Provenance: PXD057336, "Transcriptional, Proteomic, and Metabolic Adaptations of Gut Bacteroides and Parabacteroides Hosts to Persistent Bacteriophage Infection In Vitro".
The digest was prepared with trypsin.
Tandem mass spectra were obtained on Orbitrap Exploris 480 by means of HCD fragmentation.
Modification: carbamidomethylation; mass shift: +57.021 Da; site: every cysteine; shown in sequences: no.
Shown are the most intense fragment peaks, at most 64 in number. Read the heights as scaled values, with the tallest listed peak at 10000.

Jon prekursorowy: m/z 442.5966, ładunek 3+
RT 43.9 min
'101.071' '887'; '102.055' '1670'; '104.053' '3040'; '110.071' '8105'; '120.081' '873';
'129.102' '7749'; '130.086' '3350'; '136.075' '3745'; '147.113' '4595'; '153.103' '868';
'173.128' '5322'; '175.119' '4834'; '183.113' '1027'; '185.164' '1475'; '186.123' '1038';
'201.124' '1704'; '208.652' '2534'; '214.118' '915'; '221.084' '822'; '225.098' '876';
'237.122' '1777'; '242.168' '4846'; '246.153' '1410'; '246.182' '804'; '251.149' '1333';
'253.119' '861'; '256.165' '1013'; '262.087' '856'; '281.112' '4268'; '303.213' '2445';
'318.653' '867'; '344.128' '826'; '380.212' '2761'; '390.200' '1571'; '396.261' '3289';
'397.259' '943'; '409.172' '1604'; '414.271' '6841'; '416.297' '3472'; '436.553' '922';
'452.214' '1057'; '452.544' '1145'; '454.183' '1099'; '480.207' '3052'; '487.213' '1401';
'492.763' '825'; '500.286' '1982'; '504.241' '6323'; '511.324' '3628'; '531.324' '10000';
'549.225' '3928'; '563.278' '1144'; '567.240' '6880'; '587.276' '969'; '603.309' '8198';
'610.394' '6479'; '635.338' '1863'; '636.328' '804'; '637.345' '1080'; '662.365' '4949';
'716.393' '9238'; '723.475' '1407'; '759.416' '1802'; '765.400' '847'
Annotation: 147.113 [y1], 390.200 [y3], 504.241 [y4], 603.309 [y5], 716.393 [y6], 414.271 [b4], 511.324 [b5], 256.165 [b5++], 610.394 [b6], 723.475 [b7], 129.102 [y1-H2O], 130.086 [y1-NH3], 487.213 [y4-NH3], 396.261 [b4-H2O], 102.055 [imm E]
Leading candidate: KVVSPVLVNNEK (99%)
Mods: none | Calculated monoisotopic mass: 1324.7715 Da | Mass error: -2.6 ppm | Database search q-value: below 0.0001 | Residues the ladder does not order: K1-S4, N10-E11